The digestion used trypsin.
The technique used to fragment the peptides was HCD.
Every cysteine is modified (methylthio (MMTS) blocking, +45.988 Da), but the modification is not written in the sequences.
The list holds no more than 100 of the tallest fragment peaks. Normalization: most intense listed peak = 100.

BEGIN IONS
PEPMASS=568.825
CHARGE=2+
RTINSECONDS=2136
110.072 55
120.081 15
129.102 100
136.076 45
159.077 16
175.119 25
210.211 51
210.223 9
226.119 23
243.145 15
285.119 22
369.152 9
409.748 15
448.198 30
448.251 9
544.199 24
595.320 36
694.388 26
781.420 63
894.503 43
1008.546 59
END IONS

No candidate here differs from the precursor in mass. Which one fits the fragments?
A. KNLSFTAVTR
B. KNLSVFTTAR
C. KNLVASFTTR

The peptide is KNLSVFTTAR (B). Number of matched b and y ions: 6 for A, 8 for B and 5 for C.

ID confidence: 99%
Peak labels: 781.420 (y7) | 1008.546 (y9) | 894.503 (y8) | 595.320 (y5) | 694.388 (y6) | 175.119 (y1) | 226.119 (b2-NH3) | 120.081 (imm(F)) | 243.145 (b2) | 448.251 (y4)